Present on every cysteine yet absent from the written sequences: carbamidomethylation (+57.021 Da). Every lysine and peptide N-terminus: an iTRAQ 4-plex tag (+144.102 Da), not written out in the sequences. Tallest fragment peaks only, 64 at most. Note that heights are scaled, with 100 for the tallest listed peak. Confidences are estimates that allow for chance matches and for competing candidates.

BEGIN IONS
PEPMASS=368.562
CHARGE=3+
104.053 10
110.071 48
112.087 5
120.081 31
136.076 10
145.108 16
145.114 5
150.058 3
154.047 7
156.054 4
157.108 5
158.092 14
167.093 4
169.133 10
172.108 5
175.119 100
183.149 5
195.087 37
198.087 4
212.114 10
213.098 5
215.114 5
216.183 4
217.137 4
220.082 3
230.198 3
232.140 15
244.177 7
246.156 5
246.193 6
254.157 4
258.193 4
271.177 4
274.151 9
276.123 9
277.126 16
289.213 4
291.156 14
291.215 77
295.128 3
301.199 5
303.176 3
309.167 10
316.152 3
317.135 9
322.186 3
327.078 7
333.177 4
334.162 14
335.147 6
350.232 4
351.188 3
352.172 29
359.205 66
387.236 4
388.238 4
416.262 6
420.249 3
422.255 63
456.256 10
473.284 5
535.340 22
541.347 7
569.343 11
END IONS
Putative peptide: VDPILMK
Posterior probability: 98%
PTMs: only the fixed ones
Chemical formula: C45[13C]6H90N10[15N]2O12S
Calculated monoisotopic mass: 1102.6664 Da
Share of listed intensity explained: 35%
Bond coverage: 6 of 6
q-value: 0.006
Species: Mus musculus
Observed mass: 1102.664 Da
Order taken from the database: none
Assignments: imm M = 104.053, tag ion = 145.108, a1+ = 216.183, b1+ = 244.177, y1+ = 291.215, b2+ = 359.205, y2+ = 422.255, b3+ = 456.256, y3+ = 535.340, a4+ = 541.347, b4+ = 569.343

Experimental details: The material is from Mus musculus. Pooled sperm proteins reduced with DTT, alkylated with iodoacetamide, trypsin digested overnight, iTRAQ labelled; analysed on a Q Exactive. Experimental condition: material: sperm; itraq mix: Cmtm4 knockout and wild type. Cleavage enzyme: trypsin. The instrument used was Q Exactive.